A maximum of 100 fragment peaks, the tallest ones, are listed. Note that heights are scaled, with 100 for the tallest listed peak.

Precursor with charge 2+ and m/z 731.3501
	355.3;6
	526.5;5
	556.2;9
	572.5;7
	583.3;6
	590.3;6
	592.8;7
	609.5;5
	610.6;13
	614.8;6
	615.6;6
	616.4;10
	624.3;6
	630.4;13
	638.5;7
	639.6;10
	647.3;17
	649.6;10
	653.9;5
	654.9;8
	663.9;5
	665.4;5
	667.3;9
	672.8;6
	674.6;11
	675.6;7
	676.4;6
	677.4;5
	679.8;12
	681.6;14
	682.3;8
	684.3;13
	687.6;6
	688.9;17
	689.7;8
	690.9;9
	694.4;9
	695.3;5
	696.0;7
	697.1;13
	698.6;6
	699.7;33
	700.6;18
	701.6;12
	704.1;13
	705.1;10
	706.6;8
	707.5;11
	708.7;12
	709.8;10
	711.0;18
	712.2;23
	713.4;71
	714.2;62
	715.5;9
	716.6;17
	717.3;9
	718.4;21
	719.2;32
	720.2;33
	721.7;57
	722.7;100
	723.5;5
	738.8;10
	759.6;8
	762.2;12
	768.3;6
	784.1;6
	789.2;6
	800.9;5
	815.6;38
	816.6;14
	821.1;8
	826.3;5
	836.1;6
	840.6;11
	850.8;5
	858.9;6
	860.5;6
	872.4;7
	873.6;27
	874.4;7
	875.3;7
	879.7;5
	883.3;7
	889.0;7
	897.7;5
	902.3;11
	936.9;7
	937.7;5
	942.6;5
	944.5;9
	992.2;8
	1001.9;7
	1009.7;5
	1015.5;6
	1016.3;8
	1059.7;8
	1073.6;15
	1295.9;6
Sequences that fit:
1) ALGM(ox)EEPAGGDGTLK, probability 0.99
Elemental formula: C60H100N16O24S; Error: +2.7 ppm; Backbone bonds with an ion: 6 of 14; Source protein: Uncharacterized protein (SELMODRAFT_448992, D8TBV3); Order taken from the database: A1-L2, G3-M4, A8-G9, G10-K15
Peaks accounted for: y6 = 590.3, y13^2 = 639.6, b6 or y7 = 647.3, y8 = 718.4, precursor-18^2 = 722.7, y9 = 815.6, y9 13C = 816.6, b9 = 872.4, y10 = 944.5, y11 = 1073.6

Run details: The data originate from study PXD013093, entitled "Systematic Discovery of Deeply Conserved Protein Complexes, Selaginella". The biological material was derived from Selaginella moellendorffii. The peptides result from digestion with trypsin. The instrument used was Orbitrap Fusion Lumos. Fragments were measured at unit resolution, so match them within 0.5 m/z.